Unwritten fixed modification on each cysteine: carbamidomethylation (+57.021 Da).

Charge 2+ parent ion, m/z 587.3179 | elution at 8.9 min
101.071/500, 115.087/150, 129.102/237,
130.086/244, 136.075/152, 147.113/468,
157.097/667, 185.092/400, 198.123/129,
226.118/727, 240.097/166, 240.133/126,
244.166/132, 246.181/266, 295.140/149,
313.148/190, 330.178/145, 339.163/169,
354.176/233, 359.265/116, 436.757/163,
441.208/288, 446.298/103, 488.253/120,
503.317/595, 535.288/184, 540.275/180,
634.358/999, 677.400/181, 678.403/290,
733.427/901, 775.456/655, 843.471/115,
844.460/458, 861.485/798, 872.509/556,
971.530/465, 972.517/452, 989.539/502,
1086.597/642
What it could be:
- SPQQVMGSLVK, probability 0.99
Modified residues: none; Matched intensity: 79%; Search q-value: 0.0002; Measured neutral mass: 1172.621 Da
Identified fragments:
- immonium Q, 101.071
- y1-H2O, 129.102
- y1-NH3, 130.086
- y1, 147.113
- a2, 157.097
- b2, 185.092
- internal PQ-CO, 198.123
- internal PQ, 226.118
- y2, 246.181
- b3-H2O, 295.140
- b3, 313.148
- internal PQQ, 354.176
- y3, 359.265
- b4, 441.208
- y4, 446.298
- y5, 503.317
- y10-NH3^2+, 535.288
- b5, 540.275
- y6, 634.358
- y7, 733.427
- y8-H2O, 843.471
- y8-NH3, 844.460
- y8, 861.485
- y9-H2O, 971.530
- y9-NH3, 972.517
- y9, 989.539
- y10, 1086.597

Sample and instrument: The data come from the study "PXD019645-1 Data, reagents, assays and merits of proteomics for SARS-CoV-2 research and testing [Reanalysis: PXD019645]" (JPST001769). Digestion protease: trypsin. Instrument used: Orbitrap Fusion Lumos.